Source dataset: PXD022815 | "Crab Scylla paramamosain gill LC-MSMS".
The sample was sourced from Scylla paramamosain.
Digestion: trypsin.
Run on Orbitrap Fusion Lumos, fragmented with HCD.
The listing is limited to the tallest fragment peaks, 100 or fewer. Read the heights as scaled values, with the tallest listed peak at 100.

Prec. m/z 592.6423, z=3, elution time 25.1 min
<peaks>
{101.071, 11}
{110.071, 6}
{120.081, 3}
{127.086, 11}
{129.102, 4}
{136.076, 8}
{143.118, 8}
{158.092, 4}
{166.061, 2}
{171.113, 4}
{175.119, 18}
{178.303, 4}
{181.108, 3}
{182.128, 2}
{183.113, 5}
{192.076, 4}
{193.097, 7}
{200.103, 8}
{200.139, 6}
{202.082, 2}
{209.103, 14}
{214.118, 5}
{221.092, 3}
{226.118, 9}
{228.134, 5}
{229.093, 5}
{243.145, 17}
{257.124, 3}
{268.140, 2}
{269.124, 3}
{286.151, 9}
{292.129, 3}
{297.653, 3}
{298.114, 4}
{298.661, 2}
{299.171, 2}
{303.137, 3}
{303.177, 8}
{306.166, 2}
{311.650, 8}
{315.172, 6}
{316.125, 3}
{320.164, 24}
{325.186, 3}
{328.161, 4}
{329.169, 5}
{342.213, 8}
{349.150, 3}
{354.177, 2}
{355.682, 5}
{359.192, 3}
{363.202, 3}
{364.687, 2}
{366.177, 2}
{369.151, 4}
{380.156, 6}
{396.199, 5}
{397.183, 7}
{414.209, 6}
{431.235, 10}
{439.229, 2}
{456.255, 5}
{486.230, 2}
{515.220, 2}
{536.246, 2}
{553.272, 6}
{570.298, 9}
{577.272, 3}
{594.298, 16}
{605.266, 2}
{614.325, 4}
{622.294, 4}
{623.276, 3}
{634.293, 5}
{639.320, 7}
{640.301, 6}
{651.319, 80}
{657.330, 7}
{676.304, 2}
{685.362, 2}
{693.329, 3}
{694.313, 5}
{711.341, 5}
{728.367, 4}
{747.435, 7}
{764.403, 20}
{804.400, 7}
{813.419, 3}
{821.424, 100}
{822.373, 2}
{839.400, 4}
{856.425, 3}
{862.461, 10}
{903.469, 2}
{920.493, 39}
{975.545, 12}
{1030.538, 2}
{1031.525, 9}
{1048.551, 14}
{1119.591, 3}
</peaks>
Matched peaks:
- 101.071: imm. Q
- 136.076: imm. Y
- 143.118: int GL-CO
- 158.092: y1-NH3
- 171.113: int GL
- 175.119: y1
- 193.097: int GY-CO
- 200.103: int AQ
- 200.139: int QV-CO
- 202.082: int NS
- 214.118: int VN
- 221.092: int GY
- 226.118: b2-NH3
- 228.134: int QV
- 229.093: int NN
- 243.145: b2
- 257.124: int QQ
- 286.151: y2-NH3
- 292.129: int YQ
- 297.653: y4++
- 298.114: int NNS-H2O
- 299.171: int AQV
- 303.177: y2
- 316.125: int NNS
- 320.164: b6-H2O++
- 325.186: b3-NH3
- 328.161: int VNN
- 329.169: b6++
- 342.213: b3
- 349.150: int GYQ
- 355.682: b7-H2O++
- 364.687: b7++
- 414.209: y3-NH3
- 431.235: y3
- 439.229: b4-NH3
- 456.255: b4
- 553.272: b5-NH3
- 570.298: b5
- 577.272: y4-NH3
- 594.298: y4
- 634.293: y5-NH3
- 639.320: b6-H2O
- 640.301: b6-NH3
- 651.319: y5
- 657.330: b6
- 711.341: b7-NH3
- 728.367: b7
- 764.403: y6
- 804.400: y7-NH3
- 821.424: y7
- 839.400: b8-NH3
- 856.425: b8
- 903.469: y8-NH3
- 920.493: y8
- 1031.525: y9-NH3
- 1048.551: y9
- 1119.591: y10
Proposed sequence: AK(+43.01)VNNSAQVGLGYQQR [likely, 75%]; (+43.01)-AKVNNSAQVGLGYQQR [unlikely, 10%]
Protein: Voltage-dependent anion-selective channel protein 3 (O3P69_020226, A0AAW0TLF0)
Location: 234-249
Organism: Scylla paramamosain
Observed mass: 1774.905 Da